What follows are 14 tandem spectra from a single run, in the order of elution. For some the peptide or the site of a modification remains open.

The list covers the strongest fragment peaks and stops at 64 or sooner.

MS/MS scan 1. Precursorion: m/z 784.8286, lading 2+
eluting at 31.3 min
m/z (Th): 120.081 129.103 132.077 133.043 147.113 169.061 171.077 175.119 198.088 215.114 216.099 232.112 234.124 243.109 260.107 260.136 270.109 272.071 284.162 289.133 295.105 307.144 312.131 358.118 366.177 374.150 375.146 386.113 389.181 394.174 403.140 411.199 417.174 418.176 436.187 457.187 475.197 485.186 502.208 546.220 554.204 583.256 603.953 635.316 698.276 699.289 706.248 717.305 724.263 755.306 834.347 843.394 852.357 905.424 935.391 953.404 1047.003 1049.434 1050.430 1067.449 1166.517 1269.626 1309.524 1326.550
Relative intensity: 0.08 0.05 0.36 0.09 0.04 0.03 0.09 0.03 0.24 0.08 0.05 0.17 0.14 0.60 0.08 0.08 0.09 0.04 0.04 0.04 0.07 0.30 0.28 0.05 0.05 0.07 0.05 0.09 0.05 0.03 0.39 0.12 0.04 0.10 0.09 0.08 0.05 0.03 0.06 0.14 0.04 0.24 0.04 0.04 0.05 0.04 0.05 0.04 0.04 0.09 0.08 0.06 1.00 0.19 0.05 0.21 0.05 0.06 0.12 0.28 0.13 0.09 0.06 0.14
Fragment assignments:
ion	m/z
imm(F)	120.081
y1-H2O	129.103
imm(C(cam))	133.043
y1	147.113
int(NT-H2O)	198.088
a2	215.114
int(NT)	216.099
int(C[Carbamidomethyl]V-CO)	232.112
b2	243.109
int(C[Carbamidomethyl]V)	260.107
int(PGD)	270.109
y2-H2O	289.133
y2	307.144
int(C[Carbamidomethyl]VN)	374.150
a3	375.146
b3-NH3	386.113
b3	403.140
int(PGDF)	417.174
y3-H2O	418.176
y3	436.187
int(C[Carbamidomethyl]VNT)	475.197
b4-NH3	485.186
b4	502.208
int(PGDFE)	546.220
y4	583.256
y5	698.276
b6-H2O	699.289
int(PGDFEC[Carbamidomethyl])	706.248
b6	717.305
y6	755.306
y7-H2O	834.347
y7	852.357
y8-H2O	935.391
y8	953.404
y9-H2O	1049.434
y9-NH3	1050.430
y9	1067.449
y10	1166.517
y11-NH3	1309.524
y11	1326.550
Sequence: [Carbamidomethyl]-GQC[Carbamidomethyl]VNTPGDFEC[Carbamidomethyl]K (leaning)

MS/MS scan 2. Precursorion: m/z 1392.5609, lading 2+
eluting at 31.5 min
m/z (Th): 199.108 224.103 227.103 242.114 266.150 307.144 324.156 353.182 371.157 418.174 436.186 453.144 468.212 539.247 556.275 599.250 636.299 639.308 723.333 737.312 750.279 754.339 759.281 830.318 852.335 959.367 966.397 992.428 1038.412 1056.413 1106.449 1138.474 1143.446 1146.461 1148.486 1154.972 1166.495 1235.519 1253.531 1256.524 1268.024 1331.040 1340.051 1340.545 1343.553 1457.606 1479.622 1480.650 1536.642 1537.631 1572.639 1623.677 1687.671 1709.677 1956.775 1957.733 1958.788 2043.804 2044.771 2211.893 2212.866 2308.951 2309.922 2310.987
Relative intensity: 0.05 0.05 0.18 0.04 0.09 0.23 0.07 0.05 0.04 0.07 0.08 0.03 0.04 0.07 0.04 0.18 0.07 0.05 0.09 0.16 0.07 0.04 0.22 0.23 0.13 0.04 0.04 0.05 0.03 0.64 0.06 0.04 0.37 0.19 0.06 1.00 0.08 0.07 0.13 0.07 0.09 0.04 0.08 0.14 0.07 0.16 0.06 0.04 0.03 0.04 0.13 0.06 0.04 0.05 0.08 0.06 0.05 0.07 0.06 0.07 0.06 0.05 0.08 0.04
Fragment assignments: no assignments
Sequence: unassigned

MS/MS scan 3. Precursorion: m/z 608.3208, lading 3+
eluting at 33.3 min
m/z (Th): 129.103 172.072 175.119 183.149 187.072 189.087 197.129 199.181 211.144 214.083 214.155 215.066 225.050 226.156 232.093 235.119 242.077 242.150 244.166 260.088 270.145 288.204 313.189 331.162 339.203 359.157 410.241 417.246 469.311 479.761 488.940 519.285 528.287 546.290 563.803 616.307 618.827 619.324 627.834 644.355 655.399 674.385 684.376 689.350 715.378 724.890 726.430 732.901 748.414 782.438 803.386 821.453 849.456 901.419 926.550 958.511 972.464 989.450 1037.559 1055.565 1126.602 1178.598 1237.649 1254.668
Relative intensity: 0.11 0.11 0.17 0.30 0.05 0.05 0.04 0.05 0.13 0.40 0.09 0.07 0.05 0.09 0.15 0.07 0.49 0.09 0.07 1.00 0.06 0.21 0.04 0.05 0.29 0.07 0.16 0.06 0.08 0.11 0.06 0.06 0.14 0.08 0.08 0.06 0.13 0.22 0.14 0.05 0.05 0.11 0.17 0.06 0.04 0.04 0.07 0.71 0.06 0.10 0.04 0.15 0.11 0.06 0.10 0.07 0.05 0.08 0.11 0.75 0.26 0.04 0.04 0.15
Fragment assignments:
ion	m/z
y1	175.119
int(PI-CO)	183.149
int(VP)	197.129
int(PI)	211.144
int(IQ-CO)	214.155
a2	232.093
int(PH)	235.119
b2-H2O	242.077
int(IQ)	242.150
b2	260.088
y2	288.204
int(IQA)	313.189
a3	331.162
int(PIQ)	339.203
b3	359.157
int(PIQA)	410.241
y3	417.246
y7++	479.761
y12+++	488.940
y8-H2O++	519.285
y8++	528.287
y4	546.290
y9++	563.803
y10-H2O++	618.827
y10-NH3++	619.324
y10++	627.834
int(PIQAPH)	644.355
y5	674.385
y11++	684.376
y12++	732.901
y13++	782.438
y6	821.453
y7	958.511
y8-H2O	1037.559
y8	1055.565
y9	1126.602
y10	1254.668
Sequence: [Carbamidomethyl]-SDVPIQAPHFKEELR (leaning)

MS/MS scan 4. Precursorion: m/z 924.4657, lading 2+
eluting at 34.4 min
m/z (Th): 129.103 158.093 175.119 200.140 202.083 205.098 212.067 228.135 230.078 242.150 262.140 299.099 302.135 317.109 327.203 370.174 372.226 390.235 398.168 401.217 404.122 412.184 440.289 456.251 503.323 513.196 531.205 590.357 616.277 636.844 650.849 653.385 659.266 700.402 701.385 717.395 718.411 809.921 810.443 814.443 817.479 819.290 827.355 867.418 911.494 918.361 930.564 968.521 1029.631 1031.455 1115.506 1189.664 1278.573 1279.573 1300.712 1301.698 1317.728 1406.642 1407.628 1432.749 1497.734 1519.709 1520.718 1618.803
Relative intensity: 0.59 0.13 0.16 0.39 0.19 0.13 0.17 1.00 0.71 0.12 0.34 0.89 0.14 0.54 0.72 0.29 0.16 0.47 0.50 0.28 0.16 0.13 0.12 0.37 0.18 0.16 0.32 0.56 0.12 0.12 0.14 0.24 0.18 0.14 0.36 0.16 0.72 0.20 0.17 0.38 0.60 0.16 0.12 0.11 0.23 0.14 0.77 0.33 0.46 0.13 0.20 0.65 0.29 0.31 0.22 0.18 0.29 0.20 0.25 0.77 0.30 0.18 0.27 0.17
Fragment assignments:
ion	m/z
y1-H2O	129.103
int(VQ-CO)	200.140
a2	202.083
b2-H2O	212.067
int(VQ)	228.135
b2	230.078
y2	262.140
b3-H2O	299.099
int(DSV)	302.135
b3	317.109
y3-H2O	372.226
y3	390.235
b4-H2O	398.168
int(DQC[Carbamidomethyl])	404.122
int(VLVQ)	440.289
y4	503.323
b5-H2O	513.196
b5	531.205
y5	590.357
y11-NH3++	650.849
b6	659.266
y6-H2O	700.402
y6-NH3	701.385
y6	718.411
y14++	809.921
y7	817.479
b7	819.290
b8	918.361
y8	930.564
y9	1029.631
b9	1031.455
y10	1189.664
y11	1317.728
y12	1432.749
Sequence: [Carbamidomethyl]-GDSVDQC[Carbamidomethyl]VLVQSIKDK (leaning)

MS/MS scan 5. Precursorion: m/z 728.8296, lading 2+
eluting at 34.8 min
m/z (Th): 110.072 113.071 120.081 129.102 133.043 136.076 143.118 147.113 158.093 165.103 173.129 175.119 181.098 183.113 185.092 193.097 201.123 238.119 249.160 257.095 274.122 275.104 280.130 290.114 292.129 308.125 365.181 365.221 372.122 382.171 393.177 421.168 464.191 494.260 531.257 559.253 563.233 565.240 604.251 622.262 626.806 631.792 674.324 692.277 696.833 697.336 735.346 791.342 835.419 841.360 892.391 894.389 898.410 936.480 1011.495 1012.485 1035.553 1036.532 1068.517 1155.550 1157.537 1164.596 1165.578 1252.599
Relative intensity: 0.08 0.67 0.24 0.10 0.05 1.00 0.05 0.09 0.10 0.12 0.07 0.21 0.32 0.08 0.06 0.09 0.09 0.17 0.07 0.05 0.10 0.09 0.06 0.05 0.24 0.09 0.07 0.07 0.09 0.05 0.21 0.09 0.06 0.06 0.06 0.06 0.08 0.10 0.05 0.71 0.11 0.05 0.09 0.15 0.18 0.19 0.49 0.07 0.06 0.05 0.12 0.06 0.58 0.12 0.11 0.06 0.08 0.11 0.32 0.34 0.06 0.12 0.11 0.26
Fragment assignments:
ion	m/z
imm(C(cam))	133.043
imm(Y)	136.076
y1-NH3	158.093
y1	175.119
int(PS)	185.092
b2-CH4SO	238.119
a2	274.122
b4-CH4SO	382.171
y3	464.191
a5	531.257
b5	559.253
y4	565.240
y5-H2O	604.251
y5	622.262
y11++	626.806
prec-CH4SO++	696.833
prec-CH4SO++ 13C	697.336
y6	735.346
y7	898.410
y8	1011.495
y9	1068.517
y10	1155.550
y11	1252.599
Sequence: [Carbamidomethyl]-M[Oxidation]PSGLYLGTC[Carbamidomethyl]ER (fairly confident)
Chemical formula: C60H97N17O21S2
Matched intensity: 54%
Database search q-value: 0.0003

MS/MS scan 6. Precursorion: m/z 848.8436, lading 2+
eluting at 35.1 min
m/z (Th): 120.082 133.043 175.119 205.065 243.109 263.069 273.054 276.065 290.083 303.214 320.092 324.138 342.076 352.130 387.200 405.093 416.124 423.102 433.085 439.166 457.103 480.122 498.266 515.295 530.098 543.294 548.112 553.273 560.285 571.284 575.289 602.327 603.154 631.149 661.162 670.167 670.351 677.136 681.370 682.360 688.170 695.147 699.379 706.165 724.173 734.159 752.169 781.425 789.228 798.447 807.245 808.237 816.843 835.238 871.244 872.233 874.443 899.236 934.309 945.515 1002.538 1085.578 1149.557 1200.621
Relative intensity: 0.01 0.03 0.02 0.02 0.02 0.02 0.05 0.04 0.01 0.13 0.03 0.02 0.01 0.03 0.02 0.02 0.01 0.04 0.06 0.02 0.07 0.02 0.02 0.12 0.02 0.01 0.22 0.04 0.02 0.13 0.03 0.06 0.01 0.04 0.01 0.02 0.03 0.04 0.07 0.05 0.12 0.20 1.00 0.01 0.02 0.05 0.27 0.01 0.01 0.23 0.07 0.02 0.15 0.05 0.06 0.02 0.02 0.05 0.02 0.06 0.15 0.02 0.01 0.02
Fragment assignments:
ion	m/z
imm(F)	120.082
imm(C(cam))	133.043
int(M[Oxidation]G)	205.065
int(DM[Oxidation])	263.069
b2	273.054
int(C[Carbamidomethyl]D)	276.065
int(EC[Carbamidomethyl])	290.083
y2	303.214
int(DM[Oxidation]G)	320.092
int(M[Oxidation]GF)	352.130
a3	405.093
int(C[Carbamidomethyl]DM[Oxidation])	423.102
b3	433.085
int(C[Carbamidomethyl]DM[Oxidation]G)	480.122
y4-NH3	498.266
y4	515.295
b4-H2O	530.098
y10-CH4SO++	543.294
b4	548.112
int(PSPDR)	553.273
y10++	575.289
y5	602.327
b5-CH4SO	631.149
b5-H2O	677.136
y6-H2O	681.370
b6-CH4SO	688.170
b5	695.147
y6	699.379
a6	724.173
b6-H2O	734.159
b6	752.169
y7-NH3	781.425
y7	798.447
prec-CH4SO++	816.843
b7-CH4SO	835.238
a7	871.244
b7	899.236
b8-CH4SO	934.309
y8	945.515
y9	1002.538
y10-CH4SO	1085.578
Sequence: C[Pyro-carbamidomethyl]EC[Carbamidomethyl]DM[Oxidation]GFVPSPDRK (leaning)

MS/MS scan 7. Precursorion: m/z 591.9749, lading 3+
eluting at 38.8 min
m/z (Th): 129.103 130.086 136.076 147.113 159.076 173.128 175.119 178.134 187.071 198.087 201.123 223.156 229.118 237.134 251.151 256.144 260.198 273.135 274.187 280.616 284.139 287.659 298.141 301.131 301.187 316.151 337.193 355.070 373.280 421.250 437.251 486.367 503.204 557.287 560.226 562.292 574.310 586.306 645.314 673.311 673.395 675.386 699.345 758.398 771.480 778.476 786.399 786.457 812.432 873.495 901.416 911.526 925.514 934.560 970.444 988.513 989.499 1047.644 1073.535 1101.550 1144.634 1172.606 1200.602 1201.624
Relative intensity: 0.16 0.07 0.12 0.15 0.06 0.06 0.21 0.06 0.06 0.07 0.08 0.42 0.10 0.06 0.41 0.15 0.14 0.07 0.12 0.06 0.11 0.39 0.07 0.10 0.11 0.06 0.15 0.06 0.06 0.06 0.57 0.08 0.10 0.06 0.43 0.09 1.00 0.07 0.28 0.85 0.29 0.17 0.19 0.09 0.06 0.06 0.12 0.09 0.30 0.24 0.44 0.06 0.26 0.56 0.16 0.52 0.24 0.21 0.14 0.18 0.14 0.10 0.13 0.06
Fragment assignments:
ion	m/z
imm(Y)	136.076
int(EG-CO)	159.076
int(SL-CO)	173.128
y1	175.119
int(EG)	187.071
int(SL)	201.123
int(ID)	229.118
int(VH)	237.134
int(HY-CO)	273.135
y2	274.187
b4++	280.616
y4++	287.659
int(IDS-H2O)	298.141
int(HY)	301.131
int(IDS)	316.151
y5++	337.193
y3	437.251
b3	503.204
y4-NH3	557.287
b4	560.226
y4	574.310
prec-NH3+++	586.306
a5	645.314
b5	673.311
a6	758.398
b6	786.399
y6	786.457
y7	873.495
b7	901.416
b8-H2O	970.444
y8	988.513
a9	1073.535
b9	1101.550
a10	1172.606
b10	1200.602
Sequence: [Carbamidomethyl]-RC[Carbamidomethyl]EGLIDSLVHYVR (leaning)

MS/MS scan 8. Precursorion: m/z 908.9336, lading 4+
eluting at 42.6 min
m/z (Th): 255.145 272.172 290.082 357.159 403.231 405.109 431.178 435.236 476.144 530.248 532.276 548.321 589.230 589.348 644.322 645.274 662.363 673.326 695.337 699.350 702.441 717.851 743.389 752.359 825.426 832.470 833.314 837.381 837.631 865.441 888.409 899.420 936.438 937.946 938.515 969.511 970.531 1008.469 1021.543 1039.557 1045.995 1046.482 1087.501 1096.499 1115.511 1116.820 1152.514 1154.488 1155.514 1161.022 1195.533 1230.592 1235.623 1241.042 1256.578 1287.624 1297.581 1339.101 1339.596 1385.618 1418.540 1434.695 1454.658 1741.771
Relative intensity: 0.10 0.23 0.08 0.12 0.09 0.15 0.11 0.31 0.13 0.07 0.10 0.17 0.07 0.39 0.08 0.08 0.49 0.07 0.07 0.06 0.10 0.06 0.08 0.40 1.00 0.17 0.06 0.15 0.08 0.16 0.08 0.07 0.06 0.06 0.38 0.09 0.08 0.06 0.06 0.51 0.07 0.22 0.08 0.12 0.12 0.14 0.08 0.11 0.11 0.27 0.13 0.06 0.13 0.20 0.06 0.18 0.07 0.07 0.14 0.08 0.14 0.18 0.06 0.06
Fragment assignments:
ion	m/z
y2-NH3	255.145
y2	272.172
int(EC[Carbamidomethyl])	290.082
b4	431.178
y3	435.236
b5	530.248
y4	548.321
b6	645.274
y5	662.363
y6	825.426
b14++	888.409
b8	936.438
b15++	937.946
y7	938.515
y8-H2O	1021.543
y8	1039.557
b18-H2O++	1087.501
b18++	1096.499
b19-NH3++	1152.514
b19++	1161.022
b20++	1241.042
b21++	1297.581
b22-H2O++	1339.101
b22-NH3++	1339.596
Sequence: SLDDVDYKPWQYH[Carbamidomethyl]AVTDTEC[Carbamidomethyl]LTLYNIYPR (leaning)

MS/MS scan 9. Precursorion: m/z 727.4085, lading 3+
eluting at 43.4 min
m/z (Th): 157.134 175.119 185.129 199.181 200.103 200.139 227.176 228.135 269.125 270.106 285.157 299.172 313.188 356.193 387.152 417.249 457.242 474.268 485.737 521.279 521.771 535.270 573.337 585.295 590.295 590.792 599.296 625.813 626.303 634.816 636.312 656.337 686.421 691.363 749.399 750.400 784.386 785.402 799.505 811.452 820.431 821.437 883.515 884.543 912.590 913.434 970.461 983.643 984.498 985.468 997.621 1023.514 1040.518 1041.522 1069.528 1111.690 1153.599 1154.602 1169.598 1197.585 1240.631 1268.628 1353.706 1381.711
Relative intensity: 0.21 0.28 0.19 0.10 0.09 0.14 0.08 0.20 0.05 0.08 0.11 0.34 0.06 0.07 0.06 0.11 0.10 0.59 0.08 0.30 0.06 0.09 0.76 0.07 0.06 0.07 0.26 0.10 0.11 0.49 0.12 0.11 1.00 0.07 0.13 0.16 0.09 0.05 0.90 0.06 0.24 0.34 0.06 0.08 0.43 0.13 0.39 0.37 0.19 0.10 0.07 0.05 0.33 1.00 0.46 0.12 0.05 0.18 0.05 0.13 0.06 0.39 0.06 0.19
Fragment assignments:
ion	m/z
int(AL-CO)	157.134
y1	175.119
int(AL)	185.129
int(LI-CO)	199.181
int(QA)	200.103
int(VQ-CO)	200.139
int(LI)	227.176
int(VQ)	228.135
int(GVQ)	285.157
int(VQA)	299.172
int(QAL)	313.188
int(GVQA)	356.193
b4	387.152
y3	417.249
y4-NH3	457.242
y4	474.268
b9++	485.737
b10++	535.270
y5	573.337
b11-H2O++	590.295
b11-H2O++ 13C	590.792
b11++	599.296
b12-H2O++	625.813
b12-NH3++	626.303
b12++	634.816
b6	656.337
y6	686.421
b13++	691.363
y7	799.505
y8	912.590
b8	913.434
b9	970.461
b10	1069.528
y10	1111.690
a11	1169.598
b11	1197.585
a12	1240.631
b12	1268.628
a13	1353.706
b13	1381.711
Sequence: AS[Formyl]EALRQEGVQALILVGLER (leaning); [Formyl]-ASEALRQEGVQALILVGLER (doubtful)

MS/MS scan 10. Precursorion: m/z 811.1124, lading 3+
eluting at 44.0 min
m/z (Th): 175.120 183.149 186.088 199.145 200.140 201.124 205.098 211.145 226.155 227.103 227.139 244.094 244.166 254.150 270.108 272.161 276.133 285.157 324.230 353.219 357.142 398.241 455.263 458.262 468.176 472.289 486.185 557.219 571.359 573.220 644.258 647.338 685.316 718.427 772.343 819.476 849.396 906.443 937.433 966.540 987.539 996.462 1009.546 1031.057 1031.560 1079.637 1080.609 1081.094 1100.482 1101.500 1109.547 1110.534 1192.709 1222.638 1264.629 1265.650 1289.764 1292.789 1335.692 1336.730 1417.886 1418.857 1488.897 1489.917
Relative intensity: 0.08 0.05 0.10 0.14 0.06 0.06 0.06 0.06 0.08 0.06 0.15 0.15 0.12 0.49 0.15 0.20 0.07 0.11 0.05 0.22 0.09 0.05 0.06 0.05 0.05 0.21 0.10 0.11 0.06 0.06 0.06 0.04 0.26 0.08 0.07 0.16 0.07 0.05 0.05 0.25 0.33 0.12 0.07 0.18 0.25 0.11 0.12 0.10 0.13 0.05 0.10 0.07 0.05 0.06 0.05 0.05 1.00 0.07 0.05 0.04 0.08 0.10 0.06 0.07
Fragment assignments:
ion	m/z
y1	175.120
int(PL-CO)	183.149
int(AK)	200.140
int(TV)	201.124
int(PL)	211.145
int(KP)	226.155
a2	244.166
b2-H2O	254.150
int(PGD)	270.108
b2	272.161
int(PLI)	324.230
b3-H2O	353.219
int(SPGD)	357.142
y4-NH3	455.263
b4	458.262
y4	472.289
int(PGDSE)	486.185
int(PGDSEA)	557.219
y5	571.359
y6	718.427
y7	819.476
y8	966.540
y18++	987.539
b10-H2O	996.462
y19++	1031.057
y19++ 13C	1031.560
y9	1079.637
y10	1192.709
y11	1289.764
b13-NH3	1335.692
y13	1488.897
Sequence: [Carbamidomethyl]-LTVSPGDSEAKPLIFTFVPTVR (leaning)

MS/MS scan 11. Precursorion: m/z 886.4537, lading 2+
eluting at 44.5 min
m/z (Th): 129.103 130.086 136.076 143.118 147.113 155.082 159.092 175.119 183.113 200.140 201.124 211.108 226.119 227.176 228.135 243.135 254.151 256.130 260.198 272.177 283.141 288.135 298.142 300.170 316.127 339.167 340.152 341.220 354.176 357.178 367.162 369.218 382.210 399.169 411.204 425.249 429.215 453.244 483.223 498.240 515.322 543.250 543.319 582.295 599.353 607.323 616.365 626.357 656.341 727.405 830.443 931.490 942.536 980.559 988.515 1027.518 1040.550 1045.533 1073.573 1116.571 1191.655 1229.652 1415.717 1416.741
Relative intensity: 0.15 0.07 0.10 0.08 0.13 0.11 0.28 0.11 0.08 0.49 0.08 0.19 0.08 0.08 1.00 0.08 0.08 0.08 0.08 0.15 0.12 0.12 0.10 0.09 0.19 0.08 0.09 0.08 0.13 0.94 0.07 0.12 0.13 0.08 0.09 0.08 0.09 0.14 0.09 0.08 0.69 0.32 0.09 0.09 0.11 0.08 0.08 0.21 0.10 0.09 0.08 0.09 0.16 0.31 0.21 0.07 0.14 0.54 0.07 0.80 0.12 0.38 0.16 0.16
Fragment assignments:
ion	m/z
y1-H2O	129.103
y1-NH3	130.086
y1	147.113
imm(W)	159.092
a2	200.140
b2-NH3	211.108
b2	228.135
int(LE)	243.135
int(PSA)	256.130
y2	260.198
int(WI-CO)	272.177
int(TW)	288.135
int(WI)	300.170
int(EW)	316.127
b3-H2O	339.167
b3-NH3	340.152
b3	357.178
int(LEW-H2O)	411.204
int(LEW)	429.215
y5	515.322
y6-H2O	626.357
b5	656.341
y7	830.443
y8	931.490
y9	988.515
y10-H2O	1027.518
y10	1045.533
y11	1116.571
y12	1229.652
Sequence: NLEWIAGGTWT[Formyl]PSALK (tentative); NLEWIAGGT[Formyl]WTPSALK (doubtful); NLEWIAGGTWTPS[Formyl]ALK (doubtful)

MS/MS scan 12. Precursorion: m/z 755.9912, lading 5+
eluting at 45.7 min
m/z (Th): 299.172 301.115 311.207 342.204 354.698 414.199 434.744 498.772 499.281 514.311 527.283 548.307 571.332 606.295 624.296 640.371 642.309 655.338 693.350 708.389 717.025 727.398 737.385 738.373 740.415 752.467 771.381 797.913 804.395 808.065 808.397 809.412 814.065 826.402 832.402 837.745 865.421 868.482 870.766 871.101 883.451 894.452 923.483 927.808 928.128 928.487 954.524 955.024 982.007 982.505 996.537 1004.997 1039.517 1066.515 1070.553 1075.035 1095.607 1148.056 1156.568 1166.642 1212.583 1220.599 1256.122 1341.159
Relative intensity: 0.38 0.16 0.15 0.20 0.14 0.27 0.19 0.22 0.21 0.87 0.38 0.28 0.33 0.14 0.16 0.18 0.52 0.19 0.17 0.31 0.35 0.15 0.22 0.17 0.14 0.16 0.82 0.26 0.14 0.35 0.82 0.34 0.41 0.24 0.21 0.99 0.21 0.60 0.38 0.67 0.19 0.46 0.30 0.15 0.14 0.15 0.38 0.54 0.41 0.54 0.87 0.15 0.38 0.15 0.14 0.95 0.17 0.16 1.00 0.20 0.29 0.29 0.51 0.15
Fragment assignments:
ion	m/z
int(IGQ)	299.172
int(GQD)	301.115
b3	342.204
y5++	354.698
int(DIGQ)	414.199
y4	514.311
b5	527.283
b6-H2O	624.296
b6	642.309
y16+++	693.350
y5	708.389
y17+++	717.025
b7-H2O	737.385
b7-NH3	738.373
y18+++	771.381
y19+++	814.065
y20+++	837.745
b8	868.482
y21+++	870.766
y21+++ 13C	871.101
y22+++	894.452
y7	923.483
y15++	982.007
y15++ 13C	982.505
b9	996.537
y16++	1039.517
y17-NH3++	1066.515
y8	1070.553
y17++	1075.035
b10	1095.607
y18-NH3++	1148.056
y18++	1156.568
b11	1166.642
y19++	1220.599
y20++	1256.122
y22++	1341.159
Sequence: LDIGQDLIQVAVAQYADTVRPEFYFNTH[Carbamidomethyl]PNKR (leaning); LDIGQDLIQVAVAQYADTVRPEFYFNTHPNK[Carbamidomethyl]R (doubtful)

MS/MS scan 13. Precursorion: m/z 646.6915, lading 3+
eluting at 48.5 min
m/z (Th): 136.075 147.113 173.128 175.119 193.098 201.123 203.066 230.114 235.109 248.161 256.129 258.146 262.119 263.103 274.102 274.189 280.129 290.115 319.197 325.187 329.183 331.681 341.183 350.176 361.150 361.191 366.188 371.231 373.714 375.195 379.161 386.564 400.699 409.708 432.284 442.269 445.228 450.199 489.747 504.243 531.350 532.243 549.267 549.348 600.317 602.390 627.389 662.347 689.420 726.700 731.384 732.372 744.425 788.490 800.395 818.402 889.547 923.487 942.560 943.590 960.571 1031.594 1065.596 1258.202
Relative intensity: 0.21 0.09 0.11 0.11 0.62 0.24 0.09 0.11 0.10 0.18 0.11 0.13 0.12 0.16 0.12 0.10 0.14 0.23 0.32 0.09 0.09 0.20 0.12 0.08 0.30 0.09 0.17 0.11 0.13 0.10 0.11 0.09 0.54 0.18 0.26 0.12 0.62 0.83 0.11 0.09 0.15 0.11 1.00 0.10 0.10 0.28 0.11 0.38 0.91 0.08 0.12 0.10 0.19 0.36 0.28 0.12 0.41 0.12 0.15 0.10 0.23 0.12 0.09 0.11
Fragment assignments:
ion	m/z
imm(Y)	136.075
y1	147.113
int(LS-CO)	173.128
a1	193.098
int(LS)	201.123
int(SAA)	230.114
y2	248.161
int(VSA)	258.146
a2	280.129
b2-H2O	290.115
y3	319.197
int(SAAV)	329.183
b3-H2O	361.150
int(AVLS)	371.231
b3	379.161
y4	432.284
b4	450.199
y5	531.350
b5	549.267
y6	602.390
b6	662.347
y7	689.420
y8	788.490
b8-H2O	818.402
y9	889.547
y10-H2O	942.560
y10	960.571
Sequence: [Carbamidomethyl]-YSAAVLSSAAATVSAVLATK (leaning)

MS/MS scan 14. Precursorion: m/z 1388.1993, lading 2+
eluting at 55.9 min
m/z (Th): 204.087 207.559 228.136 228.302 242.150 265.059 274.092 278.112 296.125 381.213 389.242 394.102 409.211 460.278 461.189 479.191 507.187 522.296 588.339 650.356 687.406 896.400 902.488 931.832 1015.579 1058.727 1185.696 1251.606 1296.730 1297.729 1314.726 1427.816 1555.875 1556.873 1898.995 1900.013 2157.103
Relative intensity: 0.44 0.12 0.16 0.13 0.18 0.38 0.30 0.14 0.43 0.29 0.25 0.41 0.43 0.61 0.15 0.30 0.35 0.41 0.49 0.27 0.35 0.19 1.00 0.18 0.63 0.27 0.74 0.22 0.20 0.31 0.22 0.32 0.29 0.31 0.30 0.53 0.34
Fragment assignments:
ion	m/z
int(QV)	228.136
int(LQ)	242.150
b2	265.059
b3-H3PO4	296.125
y3	389.242
b3	394.102
b4-H3PO4	409.211
y4	460.278
a4	479.191
b4	507.187
b5-H3PO4	522.296
y5	588.339
b6-H3PO4	650.356
y6	687.406
y8	902.488
y9	1015.579
y11	1185.696
b11-H3PO4	1251.606
y12-NH3	1296.730
y12-NH3 13C	1297.729
y14	1555.875
y14 13C	1556.873
Sequence: S[Phospho]PEILQESQQELQGLLSQVQALEK (confident)
Chemical formula: C116H196N31O45P
Matched intensity: 69%
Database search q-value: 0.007

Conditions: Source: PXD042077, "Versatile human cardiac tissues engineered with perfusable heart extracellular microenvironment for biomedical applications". Sample source (organism): Sus scrofa domesticus. Sample details: material: decellularized heart extracellular matrix hydrogel. The protease used was trypsin. Mass spectrometer: Q Exactive HF. Fragmentation method: HCD.